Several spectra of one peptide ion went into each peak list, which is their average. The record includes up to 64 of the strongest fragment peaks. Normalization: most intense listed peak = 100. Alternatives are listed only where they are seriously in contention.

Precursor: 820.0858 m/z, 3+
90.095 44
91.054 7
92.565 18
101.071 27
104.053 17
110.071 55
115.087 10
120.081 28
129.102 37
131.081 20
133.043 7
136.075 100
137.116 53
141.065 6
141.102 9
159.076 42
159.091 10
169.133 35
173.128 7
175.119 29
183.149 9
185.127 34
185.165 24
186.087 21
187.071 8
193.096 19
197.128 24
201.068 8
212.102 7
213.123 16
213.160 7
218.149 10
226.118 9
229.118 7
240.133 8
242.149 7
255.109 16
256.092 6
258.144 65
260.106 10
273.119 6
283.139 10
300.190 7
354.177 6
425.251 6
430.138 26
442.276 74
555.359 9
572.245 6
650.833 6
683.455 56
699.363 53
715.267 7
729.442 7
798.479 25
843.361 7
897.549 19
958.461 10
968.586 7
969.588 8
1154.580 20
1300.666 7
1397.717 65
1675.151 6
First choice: SAVLSSMQGSLPGGCDAVDKIPVAR
Confidence: fairly confident
Formula: C103H176N30O35S2; Protein: Biotin sulfoxide reductase (bisC, P20099); Protein positions: 373-397
Peak annotations:
| m/z | ion |
|---|---|
| 442.276 | y4 |
| 258.144 | b3 |
| 1397.717 | y14 |
| 683.455 | y6 |
| 699.363 | y14 2+ |
| 159.076 | b2 |
| 175.119 | y1 |
| 101.071 | Q immonium |
| 430.138 | PGGCD internal |
| 798.479 | y7 |
| 131.081 | a2 |
| 897.549 | y8 |
| 104.053 | M immonium |
| 255.109 | QGS-H2O internal |
| 555.359 | y5 |
| 969.588 | y9 iso1 |
| 240.133 | b3-H2O |
| 1300.666 | y13 |
| 212.102 | PGG internal |
| 968.586 | y9 |
| 300.190 | VLS internal |
| 425.251 | y4-NH3 |
| 650.833 | y13 2+ |
| 273.119 | QGS internal |
| 141.065 | b2-H2O |

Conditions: Organism(s): Escherichia coli. The fragments were produced by HCD.